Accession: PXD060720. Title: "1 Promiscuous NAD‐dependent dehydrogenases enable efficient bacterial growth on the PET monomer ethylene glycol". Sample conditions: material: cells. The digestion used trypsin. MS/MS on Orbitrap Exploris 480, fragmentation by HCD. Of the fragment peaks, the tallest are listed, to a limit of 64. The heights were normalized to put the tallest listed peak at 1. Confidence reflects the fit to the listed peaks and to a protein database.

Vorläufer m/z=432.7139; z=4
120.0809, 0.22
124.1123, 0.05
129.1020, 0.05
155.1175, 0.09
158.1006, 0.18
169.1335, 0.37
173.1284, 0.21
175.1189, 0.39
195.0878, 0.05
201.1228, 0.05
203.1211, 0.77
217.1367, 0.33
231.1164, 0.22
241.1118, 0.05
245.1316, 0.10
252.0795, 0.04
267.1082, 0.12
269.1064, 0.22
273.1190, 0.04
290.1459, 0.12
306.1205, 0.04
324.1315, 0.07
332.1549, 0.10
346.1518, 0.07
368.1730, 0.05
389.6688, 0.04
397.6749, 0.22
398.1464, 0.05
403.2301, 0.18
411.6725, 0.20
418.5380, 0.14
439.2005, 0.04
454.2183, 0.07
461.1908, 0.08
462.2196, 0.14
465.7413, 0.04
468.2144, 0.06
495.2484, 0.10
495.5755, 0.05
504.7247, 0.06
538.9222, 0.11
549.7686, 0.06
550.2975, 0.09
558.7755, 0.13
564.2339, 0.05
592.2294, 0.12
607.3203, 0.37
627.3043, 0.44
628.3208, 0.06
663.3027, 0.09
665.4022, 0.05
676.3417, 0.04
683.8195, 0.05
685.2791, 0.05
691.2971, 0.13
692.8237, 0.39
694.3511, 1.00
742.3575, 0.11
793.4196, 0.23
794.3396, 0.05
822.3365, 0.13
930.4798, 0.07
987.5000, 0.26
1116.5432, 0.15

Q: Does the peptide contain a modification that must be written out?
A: No.

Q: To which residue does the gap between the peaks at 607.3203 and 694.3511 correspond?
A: The observed gap, 87.0308, agrees with the residue mass of serine (S), 87.0320.

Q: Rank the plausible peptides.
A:
1. IMVMHEGHVSGFLDR	99%

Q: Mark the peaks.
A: y1 at 175.12; y2 at 290.15; y3 at 403.23; y4 at 550.30; y5 at 607.32; y6 at 694.35; y7 at 793.42; y8 at 930.48; y8++ at 465.74; y9 at 987.50; y10 at 1116.54; y10++ at 558.78; y11++ at 627.30; y11+++ at 418.54; y12++ at 692.82; y12+++ at 462.22; y13++ at 742.36; y14+++ at 538.92; b2 at 245.13; b8++ at 468.21; y2-NH3 at 273.12; y6-H2O at 676.34; y10-H2O++ at 549.77; y12-H2O++ at 683.82; a2 at 217.14; int. GH at 195.09; int. MV-CO at 203.12; int. MV at 231.12; int. MH-CO at 241.11; int. HE at 267.11; int. MH at 269.11; int. HEG-H2O at 306.12; int. HEG at 324.13; int. VMH at 368.17; int. MHE at 398.15; int. HEGH at 461.19; F immonium at 120.08

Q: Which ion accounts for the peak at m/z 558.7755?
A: The ion at m/z 558.7755 is y10++, corresponding to the last 10 residues (EGHVSGFLDR), charge 2+.

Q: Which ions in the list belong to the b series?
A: b2 and b8.